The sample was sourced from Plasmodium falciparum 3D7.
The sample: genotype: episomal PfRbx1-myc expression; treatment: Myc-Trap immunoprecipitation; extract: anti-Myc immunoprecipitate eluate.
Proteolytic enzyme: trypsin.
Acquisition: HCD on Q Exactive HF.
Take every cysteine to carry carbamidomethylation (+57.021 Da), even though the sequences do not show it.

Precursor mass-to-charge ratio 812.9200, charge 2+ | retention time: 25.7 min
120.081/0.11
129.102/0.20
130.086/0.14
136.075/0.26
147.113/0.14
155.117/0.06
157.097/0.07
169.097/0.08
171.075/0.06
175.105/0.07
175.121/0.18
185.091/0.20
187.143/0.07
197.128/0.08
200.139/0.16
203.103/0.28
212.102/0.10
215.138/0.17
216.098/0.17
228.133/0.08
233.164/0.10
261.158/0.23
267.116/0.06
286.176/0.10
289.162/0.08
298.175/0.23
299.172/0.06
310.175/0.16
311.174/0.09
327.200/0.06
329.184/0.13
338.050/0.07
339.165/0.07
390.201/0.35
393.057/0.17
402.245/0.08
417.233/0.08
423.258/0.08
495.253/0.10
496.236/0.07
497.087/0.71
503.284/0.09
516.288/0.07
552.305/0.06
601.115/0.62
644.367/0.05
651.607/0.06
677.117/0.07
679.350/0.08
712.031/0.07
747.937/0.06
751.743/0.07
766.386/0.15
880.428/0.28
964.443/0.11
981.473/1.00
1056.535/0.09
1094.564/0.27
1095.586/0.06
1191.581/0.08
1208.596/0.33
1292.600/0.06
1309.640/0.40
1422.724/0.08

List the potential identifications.
TTITNITNSYNINR (confidence 99%)

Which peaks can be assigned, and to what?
[(175.121, "y1"), (289.162, "y2"), (402.245, "y3"), (516.288, "y4"), (679.350, "y5"), (766.386, "y6"), (880.428, "y7"), (981.473, "y8"), (1094.564, "y9"), (1208.596, "y10"), (1309.640, "y11"), (1422.724, "y12"), (203.103, "b2"), (417.233, "b4"), (644.367, "b6"), (964.443, "y8-NH3"), (1191.581, "y10-NH3"), (1292.600, "y11-NH3"), (185.091, "b2-H2O"), (298.175, "b3-H2O"), (175.105, "a2"), (187.143, "internal TI-CO"), (197.128, "internal TI-H2O"), (200.139, "internal NI-CO"), (215.138, "internal TI"), (216.098, "internal TN"), (228.133, "internal NI"), (311.174, "internal ITN-H2O"), (329.184, "internal ITN"), (136.075, "imm. Y")]

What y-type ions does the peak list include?
y1, y2, y3, y4, y5, y6, y7, y8, y9, y10, y11 and y12.